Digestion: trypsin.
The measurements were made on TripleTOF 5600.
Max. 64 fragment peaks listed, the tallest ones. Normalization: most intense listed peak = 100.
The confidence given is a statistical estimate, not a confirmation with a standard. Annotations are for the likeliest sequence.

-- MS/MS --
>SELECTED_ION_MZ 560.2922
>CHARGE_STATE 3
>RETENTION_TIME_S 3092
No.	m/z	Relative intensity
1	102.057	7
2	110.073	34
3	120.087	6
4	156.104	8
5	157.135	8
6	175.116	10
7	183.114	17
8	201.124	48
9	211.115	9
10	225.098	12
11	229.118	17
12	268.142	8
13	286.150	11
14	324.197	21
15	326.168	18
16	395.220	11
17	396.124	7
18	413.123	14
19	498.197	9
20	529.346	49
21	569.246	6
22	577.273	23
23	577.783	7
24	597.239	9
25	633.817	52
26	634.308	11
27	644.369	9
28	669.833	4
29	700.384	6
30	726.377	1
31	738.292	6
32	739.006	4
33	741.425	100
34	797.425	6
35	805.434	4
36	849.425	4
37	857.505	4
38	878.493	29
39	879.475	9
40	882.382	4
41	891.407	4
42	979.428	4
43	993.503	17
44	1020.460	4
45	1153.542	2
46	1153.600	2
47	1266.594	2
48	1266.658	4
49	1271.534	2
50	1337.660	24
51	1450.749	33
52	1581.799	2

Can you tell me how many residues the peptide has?
14 residues in total.

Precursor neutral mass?
Neutral mass = 3 × (m/z − 1.00728) = 1677.855 Da.

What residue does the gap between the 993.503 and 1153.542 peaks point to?
Here the gap is 160.039, a match for cysteine (C) with carbamidomethylation with its residue mass of 160.031.

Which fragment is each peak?
175.12,y1 +R
529.35,y4 +LLQ
644.37,y5 +D
741.43,y6 +P
878.49,y7 +H
993.50,y8 +D
1153.54,y9 +C(+57.02)
577.27,y9^2
633.82,y10^2 +L
1337.66,y11 +A
1450.75,y12 +L
229.12,b2 +EV
286.15,y2-NH3
102.06,a1
201.12,a2
326.17,PDL internal
413.12,C(+57.02)DH internal
110.07,immonium H

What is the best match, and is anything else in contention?
EVLALC(+57.02)DHPDLLQR
How sure: 0.99

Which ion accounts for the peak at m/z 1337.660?
The peak at m/z 1337.660 is assigned to y11, which represents the last 11 residues (ALCDHPDLLQR), charge 1+.

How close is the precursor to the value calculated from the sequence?
The theoretical value, m/z 560.2909, yields a relative error of +2.3 ppm.

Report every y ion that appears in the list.
y1, y4, y5, y6, y7, y8, y9, y10, y11 and y12.

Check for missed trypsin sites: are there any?
None were missed.